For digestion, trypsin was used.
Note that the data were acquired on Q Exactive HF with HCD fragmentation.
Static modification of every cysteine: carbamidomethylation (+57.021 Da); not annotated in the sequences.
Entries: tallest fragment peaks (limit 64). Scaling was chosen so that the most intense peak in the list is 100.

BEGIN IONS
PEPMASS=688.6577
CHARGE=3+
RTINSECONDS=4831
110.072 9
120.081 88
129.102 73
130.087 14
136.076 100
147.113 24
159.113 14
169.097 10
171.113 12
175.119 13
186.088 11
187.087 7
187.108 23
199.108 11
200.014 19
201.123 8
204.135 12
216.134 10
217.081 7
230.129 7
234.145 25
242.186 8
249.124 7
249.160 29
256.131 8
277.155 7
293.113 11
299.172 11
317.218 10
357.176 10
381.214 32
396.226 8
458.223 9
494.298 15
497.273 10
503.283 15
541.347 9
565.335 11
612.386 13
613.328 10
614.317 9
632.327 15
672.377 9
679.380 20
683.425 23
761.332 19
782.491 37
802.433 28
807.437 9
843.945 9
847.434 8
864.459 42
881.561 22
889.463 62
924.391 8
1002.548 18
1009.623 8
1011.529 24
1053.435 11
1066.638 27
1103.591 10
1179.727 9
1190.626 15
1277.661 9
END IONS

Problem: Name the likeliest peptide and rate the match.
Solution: VDKDSSEYEFGQNALFSK
Certainty: 99%

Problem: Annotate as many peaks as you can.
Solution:
* 147.113 = y1 +K
* 234.145 = y2 +S
* 381.214 = y3 +F
* 494.298 = y4 +L
* 565.335 = y5 +A
* 679.380 = y6 +N
* 807.437 = y7 +Q
* 864.459 = y8 +G
* 1011.529 = y9 +F
* 458.223 = b4
* 761.332 = b7 +SSE
* 924.391 = b8 +Y
* 1053.435 = b9 +E
* 129.102 = y1-H2O
* 130.087 = y1-NH3
* 216.134 = y2-H2O
* 847.434 = y8-NH3
* 187.108 = a2
* 186.088 = int GQ
* 217.081 = int SE
* 293.113 = int EY
* 299.172 = int NAL
* 120.081 = immonium F
* 136.076 = immonium Y
Looks chimeric with: TPLGQVVAAPVVAR [z=2] - y1 175.119, b2 199.108, b5 497.273, y5 541.347, y6 612.386, y7 683.425, y8 782.491, y9 881.561, y11 1066.638, y12 1179.727